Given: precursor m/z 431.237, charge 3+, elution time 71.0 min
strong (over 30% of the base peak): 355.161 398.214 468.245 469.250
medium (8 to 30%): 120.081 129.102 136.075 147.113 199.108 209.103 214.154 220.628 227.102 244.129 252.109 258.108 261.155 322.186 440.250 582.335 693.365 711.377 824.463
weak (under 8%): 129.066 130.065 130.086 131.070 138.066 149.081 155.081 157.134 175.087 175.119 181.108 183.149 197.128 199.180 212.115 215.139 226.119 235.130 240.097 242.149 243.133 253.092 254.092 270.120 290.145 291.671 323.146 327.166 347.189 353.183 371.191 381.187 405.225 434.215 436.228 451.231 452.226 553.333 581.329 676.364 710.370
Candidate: PEQILELAHNK
ID confidence: 99%
Modified residues: none
Molecular formula: C57H94N16O18
Calculated mass: 1290.6932 Da
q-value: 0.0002
Measured neutral mass: 1290.689 Da
Peptide ends: one end was not made by the enzyme
Marked peaks: 355.16 is b3, 469.25 is y4, 468.25 is b4, 398.21 is y3, 261.16 is y2, 582.34 is y5, 227.10 is b2, 711.38 is y6, 199.11 is a2, 129.10 is y1-H2O, 440.25 is a4, 209.10 is AH internal, 693.37 is y6-H2O, 252.11 is HN internal, 214.15 is QI-CO internal, 322.19 is LAH internal, 244.13 is y2-NH3, 147.11 is y1, 258.11 is EQ internal, 824.46 is y7, 710.37 is b6, 215.14 is LE-CO internal, 243.13 is LE internal, 130.09 is y1-NH3, 581.33 is b5, 553.33 is a5, 381.19 is y3-NH3, 323.15 is AHN internal, 181.11 is AH-CO internal, 436.23 is LAHN internal, 240.10 is EQ-H2O internal, 291.67 is y5^2+, 242.15 is QI internal, 353.18 is EQI-H2O internal, 451.23 is ELAH internal, 347.19 is y6-H2O^2+, 371.19 is EQI internal, 235.13 is y4^2+, 452.23 is y4-NH3, 327.17 is a3

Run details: Origin (species): Marchantia polymorpha. Proteolytic enzyme: trypsin. Spectra were recorded on Orbitrap Exploris 480 using HCD fragmentation.